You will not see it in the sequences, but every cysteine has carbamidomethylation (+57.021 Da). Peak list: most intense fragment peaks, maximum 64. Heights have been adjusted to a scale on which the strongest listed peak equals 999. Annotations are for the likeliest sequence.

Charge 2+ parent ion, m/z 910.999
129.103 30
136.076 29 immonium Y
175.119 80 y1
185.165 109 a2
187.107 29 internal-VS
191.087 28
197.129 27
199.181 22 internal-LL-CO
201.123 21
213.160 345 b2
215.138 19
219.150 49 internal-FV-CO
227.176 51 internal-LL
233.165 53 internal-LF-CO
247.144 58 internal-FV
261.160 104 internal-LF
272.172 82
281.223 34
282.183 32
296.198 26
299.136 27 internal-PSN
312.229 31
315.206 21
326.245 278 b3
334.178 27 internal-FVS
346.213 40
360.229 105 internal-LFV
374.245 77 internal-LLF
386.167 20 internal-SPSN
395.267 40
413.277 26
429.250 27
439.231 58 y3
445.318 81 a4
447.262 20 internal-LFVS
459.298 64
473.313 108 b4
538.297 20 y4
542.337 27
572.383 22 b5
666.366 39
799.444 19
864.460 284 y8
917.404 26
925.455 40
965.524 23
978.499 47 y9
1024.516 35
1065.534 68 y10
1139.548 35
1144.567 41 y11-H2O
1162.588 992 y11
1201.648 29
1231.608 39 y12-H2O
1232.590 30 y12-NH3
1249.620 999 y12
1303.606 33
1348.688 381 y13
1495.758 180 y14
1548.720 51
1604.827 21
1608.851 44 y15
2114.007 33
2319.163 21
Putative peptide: VLLFVSPSNPTGAVYTR
Reliability: confident
Mods: none
Formula: C84H133N21O24
Calculated mass: 1819.9832 Da
Cleavages seen: 11 of 16
Protein: Aminotransferase (SRIMR7_22210, A0ABY3Z8T3)
Order not shown by the fragments: V1-L2, P10-A13, Y15-T16

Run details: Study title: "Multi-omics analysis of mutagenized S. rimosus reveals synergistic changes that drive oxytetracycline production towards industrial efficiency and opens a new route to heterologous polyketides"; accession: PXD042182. The sample under study is from Streptomyces rimosus subsp. rimosus. Sample conditions: material: cells. Cleavage enzyme: trypsin. The spectra were recorded on Q Exactive HF. Fragment m/z values are singly charged equivalents where a charge could be assigned, and as recorded otherwise.